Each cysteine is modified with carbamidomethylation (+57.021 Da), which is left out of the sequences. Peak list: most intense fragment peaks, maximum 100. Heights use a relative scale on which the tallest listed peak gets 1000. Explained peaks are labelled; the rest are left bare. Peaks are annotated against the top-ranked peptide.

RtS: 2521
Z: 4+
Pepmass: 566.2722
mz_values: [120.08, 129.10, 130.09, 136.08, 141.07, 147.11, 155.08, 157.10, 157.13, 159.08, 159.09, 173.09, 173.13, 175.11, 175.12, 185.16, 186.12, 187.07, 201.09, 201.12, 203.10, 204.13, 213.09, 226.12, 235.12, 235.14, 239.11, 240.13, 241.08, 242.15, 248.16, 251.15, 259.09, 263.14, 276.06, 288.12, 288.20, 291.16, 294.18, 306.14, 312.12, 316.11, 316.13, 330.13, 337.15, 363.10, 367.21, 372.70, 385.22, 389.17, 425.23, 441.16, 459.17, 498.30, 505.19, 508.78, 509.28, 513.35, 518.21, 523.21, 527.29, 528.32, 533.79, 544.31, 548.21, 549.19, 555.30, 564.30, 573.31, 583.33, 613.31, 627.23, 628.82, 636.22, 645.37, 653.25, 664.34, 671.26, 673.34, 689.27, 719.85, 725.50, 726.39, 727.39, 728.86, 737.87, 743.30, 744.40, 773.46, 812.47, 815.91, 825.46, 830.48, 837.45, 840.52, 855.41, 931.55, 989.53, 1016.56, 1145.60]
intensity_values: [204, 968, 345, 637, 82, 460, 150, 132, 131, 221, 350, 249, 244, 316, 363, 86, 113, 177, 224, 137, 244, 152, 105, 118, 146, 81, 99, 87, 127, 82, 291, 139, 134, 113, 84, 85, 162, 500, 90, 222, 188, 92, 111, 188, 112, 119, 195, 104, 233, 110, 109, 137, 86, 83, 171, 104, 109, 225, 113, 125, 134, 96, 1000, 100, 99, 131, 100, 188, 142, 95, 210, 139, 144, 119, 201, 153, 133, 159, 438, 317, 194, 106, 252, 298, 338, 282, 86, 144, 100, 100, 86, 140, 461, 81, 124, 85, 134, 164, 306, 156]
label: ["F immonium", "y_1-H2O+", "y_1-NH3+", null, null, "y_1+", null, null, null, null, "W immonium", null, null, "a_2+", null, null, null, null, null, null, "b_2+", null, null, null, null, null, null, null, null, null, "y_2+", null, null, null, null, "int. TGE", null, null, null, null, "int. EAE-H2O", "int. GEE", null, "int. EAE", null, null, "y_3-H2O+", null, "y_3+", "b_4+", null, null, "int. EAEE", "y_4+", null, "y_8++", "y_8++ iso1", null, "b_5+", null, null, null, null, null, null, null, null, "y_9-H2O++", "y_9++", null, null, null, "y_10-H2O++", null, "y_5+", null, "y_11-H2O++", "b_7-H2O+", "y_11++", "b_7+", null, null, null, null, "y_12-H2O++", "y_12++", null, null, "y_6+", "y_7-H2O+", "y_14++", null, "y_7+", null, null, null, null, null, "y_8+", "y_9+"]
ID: TTGEENGVEAEEWGKFLHTK, 99%
Elemental formula: C99H148N26O35 | Share of listed intensity explained: 44% | Protein's organism: Homo sapiens | Residues whose order the peaks leave open: G3-E4, A10-E11

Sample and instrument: Species: Homo sapiens. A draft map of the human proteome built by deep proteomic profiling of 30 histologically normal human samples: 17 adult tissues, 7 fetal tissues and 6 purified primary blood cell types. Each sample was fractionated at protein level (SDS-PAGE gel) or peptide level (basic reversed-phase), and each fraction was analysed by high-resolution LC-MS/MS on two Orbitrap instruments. The sample: clinical group: histologically normal; time: fetal; material: testis; extract: basic reversed-phase peptide fractionation; method: basic reversed-phase fractionation, LTQ Orbitrap Elite; fraction: 17. Cleaved with trypsin. The data were collected using HCD fragmentation.